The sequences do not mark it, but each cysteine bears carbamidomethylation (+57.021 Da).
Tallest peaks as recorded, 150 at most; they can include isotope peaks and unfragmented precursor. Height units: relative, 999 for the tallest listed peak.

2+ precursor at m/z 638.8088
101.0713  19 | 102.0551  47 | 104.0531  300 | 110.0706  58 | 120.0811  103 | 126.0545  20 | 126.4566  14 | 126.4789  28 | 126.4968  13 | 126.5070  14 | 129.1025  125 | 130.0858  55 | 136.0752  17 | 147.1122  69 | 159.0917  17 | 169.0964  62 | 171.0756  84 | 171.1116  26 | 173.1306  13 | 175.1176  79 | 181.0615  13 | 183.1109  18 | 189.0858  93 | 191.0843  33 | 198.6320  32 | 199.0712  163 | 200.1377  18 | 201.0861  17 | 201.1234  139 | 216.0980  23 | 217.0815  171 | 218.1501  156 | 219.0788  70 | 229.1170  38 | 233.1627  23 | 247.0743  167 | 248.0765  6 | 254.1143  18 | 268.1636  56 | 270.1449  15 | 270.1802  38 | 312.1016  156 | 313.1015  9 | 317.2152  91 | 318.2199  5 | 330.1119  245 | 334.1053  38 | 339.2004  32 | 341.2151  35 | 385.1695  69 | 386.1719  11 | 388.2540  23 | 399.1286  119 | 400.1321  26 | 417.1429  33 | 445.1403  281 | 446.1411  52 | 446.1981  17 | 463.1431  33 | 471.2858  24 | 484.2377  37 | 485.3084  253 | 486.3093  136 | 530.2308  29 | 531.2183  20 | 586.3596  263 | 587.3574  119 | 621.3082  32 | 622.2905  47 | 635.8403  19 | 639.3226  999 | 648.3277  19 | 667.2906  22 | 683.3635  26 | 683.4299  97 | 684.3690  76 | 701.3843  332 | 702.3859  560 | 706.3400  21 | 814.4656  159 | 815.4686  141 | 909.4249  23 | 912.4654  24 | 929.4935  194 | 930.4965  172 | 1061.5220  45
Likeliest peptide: ESMDIDTPAVAK (0.99)
Chemical formula: C53H89N13O21S | Monoisotopic mass: 1275.6017 Da | Explained intensity: 59% | Cleavages seen: 10 of 11 | From protein: 26S proteasome regulatory subunit RPN2 (SMACR_08623, A0A8S8ZDR2) | Protein's organism: Sordaria macrospora | Residues the ladder does not order: E1-S2
Ion assignments:
y7 701.3843
imm. M 104.0531
b4-H2O 445.1403
y6 586.3596
y5 485.3084
b3-H2O 330.1119
y9 929.4935
y9 M+1 930.4965
b2 217.0815
int(MD) 247.0743
b2-H2O 199.0712
y8 814.4656
y2 218.1501
y8 M+1 815.4686
y2-NH3 201.1234
y5 M+1 486.3093
y1-H2O 129.1025
y6 M+1 587.3574
a2 189.0858
y3 317.2152
int(SM) 219.0788
y1 147.1122
int(DTPA) 385.1695
int(PA) 169.0964
int(PAV) 268.1636
y1-NH3 130.0858
b4-H2O M+1 446.1411
a1 102.0551
int(SMD) 334.1053
int(DI) 229.1170
b4 463.1431
int(SM-CO) 191.0843
int(PAVA) 339.2004
int(AV) 171.1116
y7-H2O 683.3635
y9-NH3 912.4654
y4 388.2540
y2-H2O 200.1377
int(TPA) 270.1449
int(DTPA) M+1 386.1719
int(MD) M+1 248.0765
y3 M+1 318.2199

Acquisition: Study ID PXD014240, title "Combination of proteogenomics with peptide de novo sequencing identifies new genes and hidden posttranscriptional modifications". The sample was sourced from Sordaria macrospora. The sample: strain: R19027 (wild type); genotype: wild type; genome: PRJNA391581; material: mycelium; time: 7 days; medium: BMM liquid medium; method: trypsin digestion, pH 8. Proteolytic enzyme: trypsin.